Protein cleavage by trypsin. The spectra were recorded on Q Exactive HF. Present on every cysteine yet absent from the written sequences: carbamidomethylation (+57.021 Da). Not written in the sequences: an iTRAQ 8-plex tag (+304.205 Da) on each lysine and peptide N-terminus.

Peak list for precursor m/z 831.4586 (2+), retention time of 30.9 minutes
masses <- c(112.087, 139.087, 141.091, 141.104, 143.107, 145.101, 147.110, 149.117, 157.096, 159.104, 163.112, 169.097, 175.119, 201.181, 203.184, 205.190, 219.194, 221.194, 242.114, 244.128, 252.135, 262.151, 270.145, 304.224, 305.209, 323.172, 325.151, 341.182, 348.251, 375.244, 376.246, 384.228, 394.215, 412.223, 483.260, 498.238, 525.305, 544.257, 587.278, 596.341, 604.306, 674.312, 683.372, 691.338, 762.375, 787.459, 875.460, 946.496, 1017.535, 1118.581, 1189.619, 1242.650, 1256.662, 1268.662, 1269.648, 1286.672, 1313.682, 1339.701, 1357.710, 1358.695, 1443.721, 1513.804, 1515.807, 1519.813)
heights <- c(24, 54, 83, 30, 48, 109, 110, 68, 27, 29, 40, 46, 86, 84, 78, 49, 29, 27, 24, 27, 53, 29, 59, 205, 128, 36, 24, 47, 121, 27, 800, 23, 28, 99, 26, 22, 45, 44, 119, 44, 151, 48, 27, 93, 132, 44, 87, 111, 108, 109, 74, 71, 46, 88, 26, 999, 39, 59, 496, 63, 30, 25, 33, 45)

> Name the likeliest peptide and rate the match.
1. APATAALASPGSTSR (99%)

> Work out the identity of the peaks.
175.12 → y1
262.15 → y2
604.31 → y6
691.34 → y7
762.38 → y8
875.46 → y9
946.50 → y10
1017.54 → y11
1118.58 → y12
1189.62 → y13
1286.67 → y14
376.25 → b1
787.46 → b6
587.28 → y6-NH3
674.31 → y7-NH3
1268.66 → y14-H2O
1269.65 → y14-NH3
141.10 → int PA-CO
169.10 → int PA
242.11 → int SPG
244.13 → int ATA
252.14 → int PAT-H2O
270.15 → int PAT
341.18 → int PATA
525.31 → int PATAAL
112.09 → Imm-R-NH3

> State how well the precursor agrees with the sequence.
The m/z should be 831.4598 in theory, so the error is -1.5 ppm.

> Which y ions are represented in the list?
y1, y2, y6, y7, y8, y9, y10, y11, y12, y13 and y14.

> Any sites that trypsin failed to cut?
No missed sites.

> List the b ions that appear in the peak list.
b1 and b6.